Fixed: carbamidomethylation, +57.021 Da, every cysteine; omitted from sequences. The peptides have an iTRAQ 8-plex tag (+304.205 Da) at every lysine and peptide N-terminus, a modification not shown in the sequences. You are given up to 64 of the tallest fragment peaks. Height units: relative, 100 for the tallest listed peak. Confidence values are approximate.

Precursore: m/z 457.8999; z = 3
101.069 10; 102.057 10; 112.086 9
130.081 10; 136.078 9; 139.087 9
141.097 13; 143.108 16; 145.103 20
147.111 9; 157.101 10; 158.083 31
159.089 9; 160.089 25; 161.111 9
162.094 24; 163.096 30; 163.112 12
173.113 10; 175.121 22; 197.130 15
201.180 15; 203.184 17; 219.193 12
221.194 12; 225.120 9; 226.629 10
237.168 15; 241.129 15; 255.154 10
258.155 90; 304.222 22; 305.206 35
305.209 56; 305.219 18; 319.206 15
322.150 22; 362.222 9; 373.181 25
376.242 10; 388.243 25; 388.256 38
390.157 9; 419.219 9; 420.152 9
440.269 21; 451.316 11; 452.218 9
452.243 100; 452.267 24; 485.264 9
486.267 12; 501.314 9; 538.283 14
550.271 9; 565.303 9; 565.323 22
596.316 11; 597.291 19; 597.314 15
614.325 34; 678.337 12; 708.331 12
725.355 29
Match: M(+15.99)LEQLDM(+15.99)R
P(correct): 0.99
Chemical formula: C49[13C]7H98N15[15N]O19S2; Calculated mass: 1370.6841 Da; Intensity explained: 32%; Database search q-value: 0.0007; Order not fixed by the main ion series: L5-D6
Explained peaks:
102.057: immonium E
112.086: immonium R-NH3
175.121: y1
258.155: y2-CH4SO
322.150: y2
373.181: y3-CH4SO
420.152: y3-NH3
452.218: prec-NH3³⁺
452.243: b1
486.267: y4-CH4SO
550.271: y4
565.323: b2
614.325: y5-CH4SO
678.337: y5

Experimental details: In terms of species, the sample is from Felis catus. The protein sample was treated with trypsin for digestion. The data come from TripleTOF 5600.